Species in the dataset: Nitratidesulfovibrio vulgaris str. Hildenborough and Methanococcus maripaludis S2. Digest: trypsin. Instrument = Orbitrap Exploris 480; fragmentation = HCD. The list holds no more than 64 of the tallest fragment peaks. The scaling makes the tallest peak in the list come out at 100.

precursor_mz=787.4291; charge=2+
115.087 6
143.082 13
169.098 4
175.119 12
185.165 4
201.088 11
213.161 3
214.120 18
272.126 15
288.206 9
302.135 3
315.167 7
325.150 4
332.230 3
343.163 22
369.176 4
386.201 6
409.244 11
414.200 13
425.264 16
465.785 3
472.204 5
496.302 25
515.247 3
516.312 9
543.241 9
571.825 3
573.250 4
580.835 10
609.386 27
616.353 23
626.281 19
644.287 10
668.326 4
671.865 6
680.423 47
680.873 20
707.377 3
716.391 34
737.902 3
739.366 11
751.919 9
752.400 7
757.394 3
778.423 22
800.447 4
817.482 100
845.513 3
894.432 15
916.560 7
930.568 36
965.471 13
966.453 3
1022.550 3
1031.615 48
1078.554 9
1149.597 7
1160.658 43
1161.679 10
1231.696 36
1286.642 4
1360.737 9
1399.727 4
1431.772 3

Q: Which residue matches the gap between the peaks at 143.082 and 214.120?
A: Here the gap is 71.038, a match for alanine (A) with its residue mass of 71.037.

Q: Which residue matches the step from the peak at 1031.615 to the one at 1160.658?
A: The difference is 129.043, which corresponds to glutamate (E), residue mass 129.043.

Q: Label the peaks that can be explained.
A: y1 +R = 175.119, y2 +L = 288.206, y3 +H = 425.264, y4 +A = 496.302, y5 +L = 609.386, y6 +A = 680.423, y7 +H = 817.482, y7++ = 409.244, y8 +I = 930.568, y8++ = 465.785, y9 +T = 1031.615, y9++ = 516.312, y10 +E = 1160.658, y10++ = 580.835, y11 +A = 1231.696, y11++ = 616.353, y12 +E = 1360.737, y12++ = 680.873, y13 +A = 1431.772, y13++ = 716.391, y14++ +A = 751.919, b2 +AA = 143.082, b3 +A = 214.120, b4 +E = 343.163, b5 +A = 414.200, b6 +E = 543.241, b7 +T = 644.287, b9 +IH = 894.432, b10 +A = 965.471, b11 +L = 1078.554, b12 +A = 1149.597, b13 +H = 1286.642, b14 +L = 1399.727, y7-NH3 = 800.447, y10-H2O++ = 571.825, y12-H2O++ = 671.865, b4-H2O = 325.150, b7-H2O = 626.281, b8-H2O = 739.366, a2 = 115.087, a4 = 315.167, a6 = 515.247, precursor-H2O++ = 778.423, int AE = 201.088, int AAE = 272.126, int AET = 302.135

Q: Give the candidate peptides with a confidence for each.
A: AAAEAETIHALAHLR [confident]

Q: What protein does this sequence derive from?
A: Rubrerythrin, putative (DVU_2318, Q729N2, Nitratidesulfovibrio vulgaris), residues 43 to 57.

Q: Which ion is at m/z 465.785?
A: Assignment for m/z 465.785: y8++, i.e. the last 8 residues (IHALAHLR), charge 2+.

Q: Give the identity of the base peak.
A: m/z: 817.482 | Ion: y7 | Description: the last 7 residues (HALAHLR), charge 1+

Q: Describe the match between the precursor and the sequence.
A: Theoretical m/z 787.4259; mass error +4.1 ppm.